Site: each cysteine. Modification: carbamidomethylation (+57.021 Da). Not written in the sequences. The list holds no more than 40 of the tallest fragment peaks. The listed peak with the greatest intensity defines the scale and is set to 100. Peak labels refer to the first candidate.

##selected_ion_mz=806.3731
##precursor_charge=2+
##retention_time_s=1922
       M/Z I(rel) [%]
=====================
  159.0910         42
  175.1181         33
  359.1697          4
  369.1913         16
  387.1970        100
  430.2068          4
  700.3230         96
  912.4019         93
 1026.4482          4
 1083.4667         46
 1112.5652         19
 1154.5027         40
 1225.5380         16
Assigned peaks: 175.1181 [y1 +R] | 700.3230 [y6] | 912.4019 [y8 +PD] | 1026.4482 [y9 +N] | 1083.4667 [y10 +G] | 1154.5027 [y11 +A] | 387.1970 [b3 +VTW] | 1225.5380 [b12] | 369.1913 [b3-H2O] | 359.1697 [TWA internal] | 430.2068 [TWAA internal] | 159.0910 [W immonium]
Peptide matches:
* VTWAAGNPDPTDPDR [99%]
Modifications: none
Error: -0.5 ppm
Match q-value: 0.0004

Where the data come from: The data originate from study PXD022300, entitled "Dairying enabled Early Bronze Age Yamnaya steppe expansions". The peptides come from proteins digested with trypsin. For these measurements the instrument was Q Exactive HF.